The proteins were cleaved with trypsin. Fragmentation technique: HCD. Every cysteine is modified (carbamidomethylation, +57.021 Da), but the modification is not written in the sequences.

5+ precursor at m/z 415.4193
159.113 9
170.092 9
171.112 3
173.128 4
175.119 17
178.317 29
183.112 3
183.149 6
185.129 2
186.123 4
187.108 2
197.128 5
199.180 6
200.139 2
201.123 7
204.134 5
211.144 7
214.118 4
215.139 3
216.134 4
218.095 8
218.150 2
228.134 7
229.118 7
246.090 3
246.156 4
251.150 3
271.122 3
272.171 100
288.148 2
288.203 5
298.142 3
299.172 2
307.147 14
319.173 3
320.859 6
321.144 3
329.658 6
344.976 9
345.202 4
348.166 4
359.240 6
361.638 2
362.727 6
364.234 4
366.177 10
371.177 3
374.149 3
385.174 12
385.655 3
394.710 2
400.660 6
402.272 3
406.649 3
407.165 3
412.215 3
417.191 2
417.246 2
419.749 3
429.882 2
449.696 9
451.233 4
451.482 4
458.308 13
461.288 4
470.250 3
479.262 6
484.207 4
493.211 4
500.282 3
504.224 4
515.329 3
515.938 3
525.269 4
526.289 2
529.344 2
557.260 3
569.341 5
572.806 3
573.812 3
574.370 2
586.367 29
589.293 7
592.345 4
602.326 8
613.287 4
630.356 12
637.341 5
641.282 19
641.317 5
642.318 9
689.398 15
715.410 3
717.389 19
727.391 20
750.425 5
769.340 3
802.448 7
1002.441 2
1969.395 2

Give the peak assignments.
y1 +R at 175.12, y2 +P at 272.17, y4 +LD at 500.28, y5 +H at 637.34, y5^2 at 319.17, y6 +I at 750.43, y8^3 +PL at 320.86, b2 +MR at 288.15, b3 +E at 417.19, b4 +S at 504.22, b5 +H at 641.28, b5^2 at 321.14, b6 +Q at 769.34, b6^2 at 385.17, b7^2 +E at 449.70, b8^2 +S at 493.21, b9^2 +K at 557.26, b13^3 at 525.27, b2-NH3 at 271.12, b8-H2O^2 at 484.21, a5 at 613.29, int(LIH) at 364.23, int(HLD) at 366.18, int(PLIH) at 461.29, int(IHLD) at 479.26, int(PLIHL) at 574.37, int(PLIHLD) at 689.40

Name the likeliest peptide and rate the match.
MRESHQESKPLIHLDPR (99%)